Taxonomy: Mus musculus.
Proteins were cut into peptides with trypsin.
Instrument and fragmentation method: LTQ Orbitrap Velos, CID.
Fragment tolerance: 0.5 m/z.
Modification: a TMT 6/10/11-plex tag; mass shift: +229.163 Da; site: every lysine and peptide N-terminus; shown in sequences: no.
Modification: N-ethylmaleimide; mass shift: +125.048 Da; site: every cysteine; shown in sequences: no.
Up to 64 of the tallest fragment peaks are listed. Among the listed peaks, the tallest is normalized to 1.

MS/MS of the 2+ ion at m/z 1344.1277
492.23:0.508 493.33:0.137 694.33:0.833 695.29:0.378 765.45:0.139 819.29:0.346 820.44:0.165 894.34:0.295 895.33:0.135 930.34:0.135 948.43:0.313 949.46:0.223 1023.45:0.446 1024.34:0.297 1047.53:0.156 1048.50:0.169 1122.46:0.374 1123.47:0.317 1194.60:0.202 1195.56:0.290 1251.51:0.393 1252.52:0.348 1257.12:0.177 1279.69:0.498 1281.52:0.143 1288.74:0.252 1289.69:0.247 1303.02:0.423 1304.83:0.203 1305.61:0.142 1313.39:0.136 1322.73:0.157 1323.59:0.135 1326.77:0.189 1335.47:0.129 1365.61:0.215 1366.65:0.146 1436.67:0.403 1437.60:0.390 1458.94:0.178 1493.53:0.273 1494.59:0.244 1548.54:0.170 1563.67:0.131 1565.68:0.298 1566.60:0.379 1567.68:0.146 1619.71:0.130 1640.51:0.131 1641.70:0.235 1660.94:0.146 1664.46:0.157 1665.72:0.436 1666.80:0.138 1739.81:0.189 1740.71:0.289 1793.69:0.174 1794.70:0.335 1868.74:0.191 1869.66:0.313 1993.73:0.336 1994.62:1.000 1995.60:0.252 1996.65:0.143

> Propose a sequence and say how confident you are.
FDSDAEEVENQFVESIEEWR
Reliability: very high

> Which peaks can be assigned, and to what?
819.29: y6; 948.43: y7; 1047.53: y8; 1194.60: y9; 1322.73: y10; 1436.67: y11; 1565.68: y12; 1793.69: y14; 1993.73: y16; 492.23: b2; 694.33: b4; 765.45: b5; 894.34: b6; 1023.45: b7; 1122.46: b8; 1251.51: b9; 1365.61: b10; 1493.53: b11; 1739.81: b13; 1868.74: b14; 930.34: y7-18; 493.33: b2+i; 695.29: b4+i; 820.44: y6+i; 895.33: b6+i; 949.46: y7+i; 1024.34: b7+i; 1123.47: b8+i; 1252.52: b9+i; 1323.59: y10+i; 1366.65: b10+i; 1437.60: y11+i; 1494.59: b11+i

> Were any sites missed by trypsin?
None present.